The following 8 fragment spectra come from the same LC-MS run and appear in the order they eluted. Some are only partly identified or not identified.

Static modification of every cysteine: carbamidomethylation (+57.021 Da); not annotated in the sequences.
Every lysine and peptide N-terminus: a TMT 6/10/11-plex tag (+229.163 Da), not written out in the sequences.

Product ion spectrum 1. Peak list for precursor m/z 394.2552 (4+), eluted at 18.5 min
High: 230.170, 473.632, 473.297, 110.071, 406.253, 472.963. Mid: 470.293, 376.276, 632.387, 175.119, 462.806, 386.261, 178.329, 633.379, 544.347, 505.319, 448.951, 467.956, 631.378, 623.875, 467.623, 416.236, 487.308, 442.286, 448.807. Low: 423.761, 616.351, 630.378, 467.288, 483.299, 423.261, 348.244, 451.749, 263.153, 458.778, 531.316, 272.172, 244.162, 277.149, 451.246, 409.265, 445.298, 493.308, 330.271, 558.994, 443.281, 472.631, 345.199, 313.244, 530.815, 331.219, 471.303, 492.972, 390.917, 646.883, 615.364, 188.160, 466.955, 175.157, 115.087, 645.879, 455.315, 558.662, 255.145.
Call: TRPKQEK
Probability correct: 90%
Modifications: only the fixed ones | Molecular formula: C61[13C]12H127N16[15N]3O18 | Calculated mass: 1572.9920 Da | Bond coverage: 5 of 6 | Protein match: Protein LYRIC (MTDH, Q86UE4) | Residues whose order the peaks leave open: P3-K4
Annotation: 230.170: tag ion, 244.162: b2^2, 331.219: b1, 376.276: y1, 462.806: b4-NH3^2, 470.293: b2-NH3, 487.308: y2-H2O, 505.319: y2, 544.347: y5^2, 615.364: y3-H2O, 616.351: y3-NH3, 633.379: y3

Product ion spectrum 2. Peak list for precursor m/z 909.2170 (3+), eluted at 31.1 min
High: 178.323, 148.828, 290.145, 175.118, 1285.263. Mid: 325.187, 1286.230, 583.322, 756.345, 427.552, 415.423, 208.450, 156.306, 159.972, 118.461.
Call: not identified

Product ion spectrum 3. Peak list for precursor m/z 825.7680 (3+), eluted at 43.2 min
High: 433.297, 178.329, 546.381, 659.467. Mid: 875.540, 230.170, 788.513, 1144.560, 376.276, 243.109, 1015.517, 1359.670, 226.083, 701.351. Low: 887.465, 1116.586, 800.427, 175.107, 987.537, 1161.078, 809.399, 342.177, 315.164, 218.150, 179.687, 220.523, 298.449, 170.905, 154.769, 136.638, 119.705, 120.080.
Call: none found

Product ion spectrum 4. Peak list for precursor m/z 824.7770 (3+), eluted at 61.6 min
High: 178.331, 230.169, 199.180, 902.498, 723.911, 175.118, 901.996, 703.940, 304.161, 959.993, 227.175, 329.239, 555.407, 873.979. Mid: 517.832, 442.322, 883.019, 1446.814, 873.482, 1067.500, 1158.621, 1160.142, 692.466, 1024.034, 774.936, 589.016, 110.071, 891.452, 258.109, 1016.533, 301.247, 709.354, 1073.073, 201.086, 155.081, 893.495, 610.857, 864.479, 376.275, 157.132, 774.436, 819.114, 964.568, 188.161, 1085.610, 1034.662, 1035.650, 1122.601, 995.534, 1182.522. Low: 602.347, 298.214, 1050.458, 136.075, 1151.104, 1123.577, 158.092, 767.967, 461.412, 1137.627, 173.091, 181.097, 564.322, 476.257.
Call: not identified

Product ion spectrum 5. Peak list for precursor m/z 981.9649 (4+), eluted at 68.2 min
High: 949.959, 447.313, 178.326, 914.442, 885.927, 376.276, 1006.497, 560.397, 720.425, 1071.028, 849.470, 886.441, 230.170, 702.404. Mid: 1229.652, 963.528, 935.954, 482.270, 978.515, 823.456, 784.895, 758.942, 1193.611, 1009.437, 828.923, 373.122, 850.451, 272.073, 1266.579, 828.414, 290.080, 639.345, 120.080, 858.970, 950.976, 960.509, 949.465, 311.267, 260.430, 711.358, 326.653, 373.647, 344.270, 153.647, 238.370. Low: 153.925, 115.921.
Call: no peptide assigned

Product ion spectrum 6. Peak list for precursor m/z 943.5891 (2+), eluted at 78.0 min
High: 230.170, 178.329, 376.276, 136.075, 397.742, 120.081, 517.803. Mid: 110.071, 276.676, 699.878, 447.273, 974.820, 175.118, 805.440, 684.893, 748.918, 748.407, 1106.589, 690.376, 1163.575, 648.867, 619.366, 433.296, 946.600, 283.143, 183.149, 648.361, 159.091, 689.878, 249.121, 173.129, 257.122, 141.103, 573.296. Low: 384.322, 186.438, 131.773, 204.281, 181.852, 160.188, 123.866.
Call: not identified

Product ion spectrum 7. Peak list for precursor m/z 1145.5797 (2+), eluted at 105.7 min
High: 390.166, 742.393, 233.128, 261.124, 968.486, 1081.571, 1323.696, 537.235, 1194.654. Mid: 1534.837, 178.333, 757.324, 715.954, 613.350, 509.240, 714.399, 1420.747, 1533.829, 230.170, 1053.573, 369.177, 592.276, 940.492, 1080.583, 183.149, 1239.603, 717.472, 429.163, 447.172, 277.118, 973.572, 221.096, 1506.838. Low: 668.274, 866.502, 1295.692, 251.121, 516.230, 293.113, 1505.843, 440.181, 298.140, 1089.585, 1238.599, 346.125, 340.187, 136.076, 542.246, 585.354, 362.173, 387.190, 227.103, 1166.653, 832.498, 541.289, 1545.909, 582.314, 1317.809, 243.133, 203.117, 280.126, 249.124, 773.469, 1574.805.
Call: no peptide assigned

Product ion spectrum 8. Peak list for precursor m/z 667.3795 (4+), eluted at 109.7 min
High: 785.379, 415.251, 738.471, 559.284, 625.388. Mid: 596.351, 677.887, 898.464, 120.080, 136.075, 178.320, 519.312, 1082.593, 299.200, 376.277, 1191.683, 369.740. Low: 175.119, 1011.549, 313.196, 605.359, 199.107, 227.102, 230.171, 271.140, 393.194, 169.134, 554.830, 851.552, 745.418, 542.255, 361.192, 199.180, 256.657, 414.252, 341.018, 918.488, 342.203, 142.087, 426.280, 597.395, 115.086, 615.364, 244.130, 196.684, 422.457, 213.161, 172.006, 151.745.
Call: not identified

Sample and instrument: organism=Homo sapiens. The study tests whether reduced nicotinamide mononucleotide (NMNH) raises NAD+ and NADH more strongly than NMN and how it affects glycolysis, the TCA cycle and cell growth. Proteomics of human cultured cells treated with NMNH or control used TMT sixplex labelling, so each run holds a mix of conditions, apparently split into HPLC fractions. Recorded for this sample: material: cultured cells. Proteins were subjected to digestion with trypsin. Which instrument and fragmentation? Orbitrap Fusion Lumos and HCD.